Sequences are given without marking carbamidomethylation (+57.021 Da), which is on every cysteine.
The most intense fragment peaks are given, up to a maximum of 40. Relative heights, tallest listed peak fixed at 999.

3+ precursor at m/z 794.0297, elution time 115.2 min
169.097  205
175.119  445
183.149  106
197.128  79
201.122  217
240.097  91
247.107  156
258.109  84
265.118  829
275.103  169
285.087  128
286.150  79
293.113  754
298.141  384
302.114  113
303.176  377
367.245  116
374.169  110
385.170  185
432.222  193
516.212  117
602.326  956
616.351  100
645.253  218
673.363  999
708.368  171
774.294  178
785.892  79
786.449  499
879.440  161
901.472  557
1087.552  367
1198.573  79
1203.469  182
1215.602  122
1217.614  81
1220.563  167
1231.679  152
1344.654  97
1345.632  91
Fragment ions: 169.10 -> internal PA; 175.12 -> y1; 197.13 -> internal VP; 240.10 -> internal EQ-H2O; 258.11 -> internal EQ; 265.12 -> a2; 275.10 -> b2-H2O; 286.15 -> y2-NH3; 293.11 -> b2; 298.14 -> internal PAE; 302.11 -> internal WD; 303.18 -> y2; 374.17 -> b3-H2O; 385.17 -> internal PAES; 432.22 -> y3; 516.21 -> internal PAESM; 602.33 -> y5; 645.25 -> internal PAESME; 673.36 -> y6; 786.45 -> y7; 901.47 -> y8; 1087.55 -> y9; 1198.57 -> y10-NH3; 1215.60 -> y10; 1344.65 -> y11
Likeliest peptide: EYVPAESMEEQWDIAGLEQR (99%)
Modifications: none
Monoisotopic mass: 2379.0689 Da
Share of listed intensity explained: 80%
Cleavages seen: 11 of 19
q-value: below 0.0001
Source protein: Protein translocase subunit SecA (secA, Q1LIN6)
Residues: 700-719
Observed mass: 2379.067 Da

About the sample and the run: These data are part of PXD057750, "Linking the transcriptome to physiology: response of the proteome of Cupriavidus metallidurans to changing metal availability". This one is from Cupriavidus metallidurans CH34. Conditions of this sample: medium: Tris-buffered mineral salt medium with sodium gluconate. Digestion of the proteins employed trypsin. Acquisition details: instrument Orbitrap Exploris 480, fragmentation HCD.